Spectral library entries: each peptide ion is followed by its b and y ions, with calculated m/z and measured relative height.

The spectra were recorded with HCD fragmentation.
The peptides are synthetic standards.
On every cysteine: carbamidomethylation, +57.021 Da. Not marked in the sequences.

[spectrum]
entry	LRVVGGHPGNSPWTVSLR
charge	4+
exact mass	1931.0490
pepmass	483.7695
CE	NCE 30
mz, abundance, Annotation
175.119, 139, y1
237.655, 36, y4^2
288.203, 42, y2
360.219, 72, b7^2
375.235, 527, y3
391.216, 10, b12^3
408.746, 8, b8^2
429.745, 13, y7^2
437.256, 48, b9^2
468.329, 21, b4
474.303, 514, y4
494.278, 284, b10^2
537.794, 1000, b11^2
575.351, 784, y5
582.372, 87, b6
586.320, 104, b12^2
679.360, 92, b13^2
719.431, 474, b7
729.884, 30, b14^2
761.430, 87, y6
1074.580, 20, b11

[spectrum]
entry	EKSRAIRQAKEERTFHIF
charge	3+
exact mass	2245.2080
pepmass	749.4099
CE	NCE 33
mz, abundance, Annotation
166.086, 577, y1
279.170, 163, y2
416.229, 161, y3
421.254, 261, b7^2
649.370, 442, b11^2
685.399, 1000, b6
713.892, 247, b12^2
873.476, 225, y14^2
916.000, 152, b15^2
949.489, 176, y7

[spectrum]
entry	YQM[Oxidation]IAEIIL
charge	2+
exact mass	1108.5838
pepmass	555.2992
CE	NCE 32
mz, abundance, Annotation
132.102, 795, y1
245.186, 779, y2
292.129, 212, b2
439.165, 525, b3
552.249, 232, b4
623.286, 341, b5
752.328, 1000, b6
865.412, 222, b7

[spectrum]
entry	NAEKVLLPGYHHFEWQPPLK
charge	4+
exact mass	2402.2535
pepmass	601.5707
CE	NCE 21
mz, abundance, Annotation
147.113, 8, y1
186.087, 42, b2
227.655, 3, y4^2
315.130, 12, b3
328.192, 50, b6^2
384.734, 217, b7^2
433.261, 14, b8^2
443.225, 7, b4
461.771, 3, b9^2
522.779, 7, y8^2
542.293, 36, b5
543.303, 12, b10^2
545.940, 1000, y13^3
545.947, 1000, b14^3
583.635, 83, y14^3
591.309, 12, y9^2
607.974, 4, b15^3
621.330, 10, y15^3
650.660, 16, b16^3
655.377, 309, b6
659.838, 13, y10^2
680.362, 7, b12^2
697.051, 7, y17^3
740.065, 54, y18^3
741.370, 16, y11^2
753.057, 4, b19^3
763.744, 23, y19^3
768.461, 233, b7
769.881, 81, y12^2
818.407, 860, y13^2
818.418, 860, b14^2
874.949, 26, y14^2
911.457, 6, b15^2
975.487, 5, b16^2
1044.551, 5, y8
1181.610, 5, y9

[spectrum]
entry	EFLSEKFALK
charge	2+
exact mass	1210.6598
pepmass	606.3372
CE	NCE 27
mz, abundance, Annotation
147.113, 532, y1
260.197, 194, y2
277.118, 918, b2
303.702, 4, y5^2
331.234, 117, y3
368.224, 6, y6^2
390.202, 124, b3
411.740, 197, y7^2
468.282, 787, y8^2
476.742, 8, b8^2
477.234, 35, b4
478.302, 190, y4
541.816, 523, y9^2
734.372, 18, b6
735.440, 235, y6
822.472, 1000, y7
881.440, 44, b7
935.556, 639, y8
952.477, 112, b8
1065.562, 128, b9
1082.625, 21, y9

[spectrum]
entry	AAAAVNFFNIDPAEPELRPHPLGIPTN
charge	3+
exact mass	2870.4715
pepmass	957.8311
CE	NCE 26
mz, abundance, Annotation
133.061, 35, y1
143.081, 170, b2
214.119, 674, b3
234.108, 28, y2
285.156, 1000, b4
331.161, 819, y3
384.224, 372, b5
444.245, 40, y4
498.267, 89, b6
501.267, 25, y5
645.336, 168, b7
711.404, 172, y7
720.902, 158, y13^2
785.423, 28, y14^2
792.404, 59, b8
848.462, 18, y8
869.468, 829, y16^2
906.447, 29, b9
926.981, 368, y17^2
945.515, 57, y9
983.523, 154, y18^2
1019.531, 69, b10
1040.545, 331, y19^2
1081.045, 62, b20^2
1101.616, 20, y10
1114.079, 501, y20^2
1129.571, 74, b21^2
1134.558, 46, b11
1186.113, 18, b22^2
1187.613, 286, y21^2
1214.624, 53, b23^2
1244.635, 490, y22^2
1271.166, 78, b24^2
1294.169, 175, y23^2
1329.687, 49, y24^2
1365.206, 19, y25^2
1440.796, 285, y13
1569.838, 35, y14
1737.928, 154, y16
1852.955, 38, y17

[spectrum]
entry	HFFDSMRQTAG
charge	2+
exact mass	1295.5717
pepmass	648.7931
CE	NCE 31
mz, abundance, Annotation
147.076, 31, y2
248.124, 9, y3
285.135, 763, b2
432.203, 49, b3
461.205, 18, b7^2
525.235, 18, b8^2
532.284, 15, y5
547.230, 74, b4
575.759, 85, b9^2
611.277, 93, b10^2
663.324, 41, y6
750.356, 326, y7
865.383, 244, y8
921.404, 15, b7
1012.452, 1000, y9
1159.520, 525, y10

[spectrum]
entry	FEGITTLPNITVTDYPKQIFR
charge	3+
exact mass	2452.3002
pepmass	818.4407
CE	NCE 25
mz, abundance, Annotation
175.119, 16, y1
277.118, 315, b2
322.187, 14, y2
334.140, 393, b3
394.742, 7, y6^2
435.271, 13, y3
447.224, 133, b4
476.274, 10, y7^2
548.271, 49, b5
563.330, 10, y4
584.311, 11, y9^2
633.846, 7, y10^2
649.319, 38, b6
684.370, 22, y11^2
740.912, 12, y12^2
762.403, 49, b7
788.478, 46, y6
797.933, 13, y13^2
846.459, 1000, y14^2
903.001, 206, y15^2
951.541, 46, y7
953.525, 230, y16^2
973.499, 6, b9
1004.049, 626, y17^2
1060.591, 34, y18^2
1066.567, 20, b19^2
1066.568, 20, y8
1089.102, 208, y19^2
1153.623, 9, y20^2
1167.616, 56, y9
1266.684, 20, y10
1367.732, 44, y11
1691.911, 27, y14

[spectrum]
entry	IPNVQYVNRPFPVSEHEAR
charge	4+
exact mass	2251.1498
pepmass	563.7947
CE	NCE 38
mz, abundance, Annotation
175.119, 306, y1
211.144, 100, b2
246.156, 442, y2
256.632, 234, y4^2
325.187, 53, b3
364.670, 78, y6^2
375.199, 260, y3
462.730, 145, y8^2
480.244, 35, y12^3
512.258, 410, y4
513.267, 161, y13^3
536.265, 36, y9^2
567.622, 62, y14^3
610.308, 54, y15^3
641.300, 144, y5
662.841, 59, y11^2
664.859, 56, b11^2
719.863, 273, y12^2
728.332, 670, y6
769.397, 459, y13^2
827.401, 146, y7
850.929, 1000, y14^2
914.958, 718, y15^2
924.453, 297, y8
964.492, 257, y16^2
1021.514, 203, y17^2
1168.575, 183, y10

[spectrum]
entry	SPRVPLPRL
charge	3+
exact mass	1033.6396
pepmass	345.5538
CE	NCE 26
mz, abundance, Annotation
132.102, 4, y1
171.100, 12, b3^2
185.092, 3, b2
193.132, 39, y3^2
220.634, 74, b4^2
269.161, 262, b5^2
288.203, 17, y2
298.200, 14, y5^2
325.703, 7, b6^2
341.193, 81, b3
385.256, 1000, y3
425.785, 25, y7^2
440.262, 675, b4
474.311, 123, y8^2
498.340, 53, y4
537.314, 6, b5
595.393, 67, y5
650.398, 16, b6
694.461, 3, y6

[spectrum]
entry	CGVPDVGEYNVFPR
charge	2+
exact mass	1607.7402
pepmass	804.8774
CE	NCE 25
mz, abundance, Annotation
175.119, 10, y1
218.059, 212, b2
272.172, 73, y2
317.128, 637, b3
414.181, 6, b4
419.240, 64, y3
518.309, 9, y4
529.208, 26, b5
540.777, 3, y9^2
628.276, 51, b6
632.352, 29, y5
646.817, 724, y11^2
696.351, 44, y12^2
795.415, 81, y6
814.340, 11, b8
924.457, 28, y7
981.479, 234, y8
1080.547, 85, y9
1190.515, 17, b11
1195.574, 50, y10
1292.627, 1000, y11
1337.583, 10, b12
1391.695, 13, y12
1448.717, 4, y13

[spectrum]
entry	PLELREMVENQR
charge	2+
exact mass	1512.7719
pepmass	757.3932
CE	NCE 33
mz, abundance, Annotation
175.119, 363, y1
211.144, 206, b2
303.178, 38, y2
340.187, 204, b3
417.220, 379, y3
453.271, 46, b4
531.261, 39, y8^2
546.263, 84, y4
587.803, 1000, y9^2
606.308, 69, b10^2
609.372, 93, b5
645.331, 97, y5
652.325, 69, y10^2
670.337, 60, b11^2
708.867, 79, y11^2
738.414, 54, b6
776.372, 178, y6
869.455, 122, b7
905.415, 309, y7
968.523, 140, b8
1097.566, 281, b9
1211.609, 92, b10
1339.667, 137, b11